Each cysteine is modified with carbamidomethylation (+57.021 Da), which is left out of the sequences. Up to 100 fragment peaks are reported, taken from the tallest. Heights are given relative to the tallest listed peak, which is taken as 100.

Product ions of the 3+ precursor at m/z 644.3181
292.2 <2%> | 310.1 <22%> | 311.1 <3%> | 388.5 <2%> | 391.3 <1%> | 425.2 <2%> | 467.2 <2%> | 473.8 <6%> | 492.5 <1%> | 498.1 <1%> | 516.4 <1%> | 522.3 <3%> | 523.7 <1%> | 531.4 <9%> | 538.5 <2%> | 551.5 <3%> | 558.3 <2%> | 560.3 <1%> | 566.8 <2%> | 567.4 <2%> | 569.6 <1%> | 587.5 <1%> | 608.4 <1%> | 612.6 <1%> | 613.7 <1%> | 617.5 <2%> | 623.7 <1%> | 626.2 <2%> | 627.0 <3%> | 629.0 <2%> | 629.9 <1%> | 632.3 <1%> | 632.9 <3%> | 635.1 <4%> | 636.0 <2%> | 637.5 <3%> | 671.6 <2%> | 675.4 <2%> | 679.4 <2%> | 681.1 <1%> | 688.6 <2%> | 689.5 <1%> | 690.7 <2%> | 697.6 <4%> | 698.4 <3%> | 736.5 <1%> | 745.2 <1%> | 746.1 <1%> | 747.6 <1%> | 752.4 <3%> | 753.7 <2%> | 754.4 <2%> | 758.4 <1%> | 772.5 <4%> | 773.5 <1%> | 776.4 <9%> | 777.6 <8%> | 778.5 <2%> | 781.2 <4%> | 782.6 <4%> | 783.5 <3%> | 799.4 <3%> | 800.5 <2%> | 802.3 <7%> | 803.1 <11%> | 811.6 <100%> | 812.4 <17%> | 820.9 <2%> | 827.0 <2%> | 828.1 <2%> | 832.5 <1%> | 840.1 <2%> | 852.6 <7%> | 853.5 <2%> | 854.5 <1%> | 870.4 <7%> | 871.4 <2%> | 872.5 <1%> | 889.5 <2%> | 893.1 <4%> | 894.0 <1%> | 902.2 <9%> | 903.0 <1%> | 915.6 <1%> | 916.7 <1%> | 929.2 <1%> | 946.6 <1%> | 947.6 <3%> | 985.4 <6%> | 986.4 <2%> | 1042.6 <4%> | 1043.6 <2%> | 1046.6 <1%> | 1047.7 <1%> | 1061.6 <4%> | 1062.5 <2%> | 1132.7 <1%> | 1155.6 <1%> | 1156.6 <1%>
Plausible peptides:
* KVCYFTAN(+0.98)GITHIDYK | almost certain, 99%
Precursor error: +1.5 ppm; Explained intensity: 52%; Cleavages seen: 12 of 15; Protein match: Small ribosomal subunit protein bS18 (rpsR, A6QE49)
Identified fragments: 811.6: b14++, 310.1: y2, 776.4: y6, 902.2: y15++, 531.4: y9++, 870.4: b7, 473.8: y8++, 985.4: b8, 1061.6: y9, 697.6: b12++, 1042.6: b9, 772.5: y13++, 551.5: b4, 799.4: b6, 675.4: y5, 1062.5: y9 isotope, 292.2: y2-H2O, 617.5: y11++, 986.4: b8 isotope, 1043.6: b9 isotope

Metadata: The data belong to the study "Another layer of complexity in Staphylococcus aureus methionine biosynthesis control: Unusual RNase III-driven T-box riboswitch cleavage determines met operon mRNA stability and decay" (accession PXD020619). The sample was sourced from Staphylococcus aureus subsp. aureus str. Newman. The sample: strain: Newman; material: cells; medium: chemically defined medium without methionine; treatment: methionine addition after methionine deprivation; dose: 10 mM methionine; time: 60 min after methionine addition; method: Orbitrap Elite, label-free. Digestion protease: trypsin. MS/MS fragmentation: CID. Low-resolution MS/MS; allow 0.5 m/z on fragment masses.